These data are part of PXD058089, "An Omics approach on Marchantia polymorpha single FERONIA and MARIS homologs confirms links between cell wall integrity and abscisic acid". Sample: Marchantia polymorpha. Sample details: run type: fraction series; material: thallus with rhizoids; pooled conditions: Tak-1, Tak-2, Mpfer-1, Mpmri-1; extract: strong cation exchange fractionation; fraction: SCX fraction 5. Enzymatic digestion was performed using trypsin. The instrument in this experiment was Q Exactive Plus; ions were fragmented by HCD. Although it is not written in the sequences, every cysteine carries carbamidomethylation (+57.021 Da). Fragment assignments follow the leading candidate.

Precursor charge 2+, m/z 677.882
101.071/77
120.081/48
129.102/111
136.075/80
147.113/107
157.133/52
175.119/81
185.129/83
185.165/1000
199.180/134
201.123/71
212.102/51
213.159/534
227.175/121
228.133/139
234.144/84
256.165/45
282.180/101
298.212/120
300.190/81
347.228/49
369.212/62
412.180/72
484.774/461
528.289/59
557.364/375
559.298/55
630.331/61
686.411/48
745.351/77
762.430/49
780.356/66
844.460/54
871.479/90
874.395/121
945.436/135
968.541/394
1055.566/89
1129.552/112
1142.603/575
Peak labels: 129.10 is y1-H2O, 147.11 is y1, 185.17 is a2, 199.18 is internal IL-CO, 201.12 is internal IS, 212.10 is internal PN, 213.16 is b2, 227.18 is internal IL, 234.14 is y2, 282.18 is b3-H2O, 300.19 is b3, 347.23 is y3, 369.21 is b4-H2O, 412.18 is internal PNAE, 484.77 is y9(2+), 528.29 is y10(2+), 557.36 is y5, 686.41 is y6, 871.48 is y8, 968.54 is y9, 1055.57 is y10, 1142.60 is y11
Call: VISSPNAEPILSK, confident, 99%
Mods: none | Calculated mass: 1353.7504 Da | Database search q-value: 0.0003 | From protein: Metallo-beta-lactamase domain-containing protein (AXG93_4542s1120, A0A176W220) | Position in protein: 188-200 | Protein's organism: Marchantia polymorpha | Precursor neutral mass: 1353.749 Da